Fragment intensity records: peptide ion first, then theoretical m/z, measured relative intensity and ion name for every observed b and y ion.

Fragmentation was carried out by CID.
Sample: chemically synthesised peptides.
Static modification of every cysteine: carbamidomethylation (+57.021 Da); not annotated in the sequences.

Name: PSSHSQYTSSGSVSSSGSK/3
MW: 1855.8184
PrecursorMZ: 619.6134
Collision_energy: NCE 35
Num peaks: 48
234.14 1 y2
248.61 1 b5^2
272.12 1 b3
276.63 2 y6^2
291.17 5 y3
312.64 4 b6^2
326.17 2 y7^2
369.69 2 y8^2
378.20 6 y4
394.17 7 b7^2
398.20 4 y9^2
409.18 6 b4
441.71 6 y10^2
444.70 30 b8^2
465.23 31 y5
485.23 8 y11^2
488.21 23 b9^2
496.22 7 b5
531.73 21 b10^2
535.75 8 y12^2
552.26 100 y6
560.24 13 b11^2
603.75 25 b12^2
624.27 3 b6
651.33 34 y7
653.29 20 b13^2
681.31 3 y14^2
696.80 14 b14^2
724.83 6 y15^2
738.36 31 y8
740.32 4 b15^2
783.84 4 b16^2
787.34 12 b7
793.36 2 y16^2
795.38 63 y9
812.35 3 b17^2
836.87 5 y17^2
855.86 6 b18^2
880.39 2 y18^2
882.42 35 y10
888.38 11 b8
969.45 34 y11
975.42 7 b9
1062.45 2 b10
1070.50 8 y12
1119.47 3 b11
1206.50 3 b12
1233.56 2 y13

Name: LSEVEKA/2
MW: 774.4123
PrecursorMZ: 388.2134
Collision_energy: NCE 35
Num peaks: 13
201.12 45 b2
218.15 8 y2
288.16 2 y5^2
330.17 7 b3
331.67 5 y6^2
343.69 12 b6^2
347.19 15 y3
429.23 7 b4
446.26 32 y4
558.28 11 b5
575.30 100 y5
662.34 41 y6
686.37 6 b6

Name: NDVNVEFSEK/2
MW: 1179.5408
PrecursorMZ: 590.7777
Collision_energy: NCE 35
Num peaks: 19
230.08 17 b2
276.16 2 y2
329.15 42 b3
363.19 10 y3
426.71 3 y7^2
443.19 9 b4
476.24 3 y8^2
510.26 13 y4
533.76 4 y9^2
542.26 19 b5
639.30 43 y5
671.30 6 b6
738.37 24 y6
818.37 6 b7
852.41 100 y7
905.40 2 b8
951.48 46 y8
1034.44 2 b9
1066.51 2 y9